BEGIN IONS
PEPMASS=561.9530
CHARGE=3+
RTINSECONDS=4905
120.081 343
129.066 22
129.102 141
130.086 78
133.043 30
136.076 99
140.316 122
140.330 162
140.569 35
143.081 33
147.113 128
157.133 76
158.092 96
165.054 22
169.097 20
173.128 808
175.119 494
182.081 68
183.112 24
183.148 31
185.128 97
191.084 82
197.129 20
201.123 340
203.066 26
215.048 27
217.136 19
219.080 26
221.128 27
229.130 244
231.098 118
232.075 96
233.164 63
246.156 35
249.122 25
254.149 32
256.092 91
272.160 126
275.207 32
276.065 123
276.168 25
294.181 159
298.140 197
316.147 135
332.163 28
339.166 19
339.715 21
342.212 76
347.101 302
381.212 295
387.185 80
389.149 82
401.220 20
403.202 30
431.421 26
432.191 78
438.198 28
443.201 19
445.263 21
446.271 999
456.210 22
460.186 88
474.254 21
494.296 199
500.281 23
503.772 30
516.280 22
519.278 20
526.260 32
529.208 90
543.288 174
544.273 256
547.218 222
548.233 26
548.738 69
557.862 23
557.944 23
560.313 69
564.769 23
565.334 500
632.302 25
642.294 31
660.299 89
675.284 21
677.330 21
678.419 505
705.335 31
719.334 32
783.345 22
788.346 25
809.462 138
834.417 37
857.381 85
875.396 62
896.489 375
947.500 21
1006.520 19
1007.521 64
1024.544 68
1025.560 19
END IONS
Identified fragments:
ion	m/z
a2	173.128
y6	678.419
y5	565.334
y8	896.489
imm. F	120.081
b2	201.123
internal AC[+57.0215]D	347.101
y3	381.212
b5	547.218
y4	494.296
y2	294.181
y1-H2O	129.102
y7	809.462
y1	147.113
b3	272.160
internal C[+57.0215]D	276.065
internal LA	185.128
internal AC[+57.0215]	232.075
b5-H2O	529.208
b6	660.299
internal LAC[+57.0215]D	460.186
b8-H2O	857.381
internal C[+57.0215]DL	389.149
internal SM-CO	191.084
y1-NH3	130.086
b4	432.191
internal LA-CO	157.133
y10-H2O²⁺	560.313
y9	1024.544
y9-NH3	1007.521
b8	875.396
b3-H2O	254.149
b6-H2O	642.294
internal SMLA	403.202
y9-H2O²⁺	503.772
imm. C(cam)	133.043
internal SML	332.163
internal SM	219.080
b2-H2O	183.112
y6²⁺	339.715
ID: SLAC[+57.0215]DLQSMLALSFK
Match probability: 0.99
Formula: C73H122N18O23S2 | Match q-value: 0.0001 | Protein: 39S ribosomal protein L28, mitochondrial (PSYICH_LOCUS14049, A0A9P0DCJ8) | Species: Psylliodes chrysocephalus | Observed mass: 1682.837 Da | Stretches of unproven order: S1-L2

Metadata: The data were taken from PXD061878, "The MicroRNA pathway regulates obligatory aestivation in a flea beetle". The sample originates from Psylliodes chrysocephalus. Recorded for this sample: material: whole body, adult females (pool of 4). The proteins were cleaved with trypsin. The peptide ions were fragmented by HCD; the mass spectrometer was Q Exactive.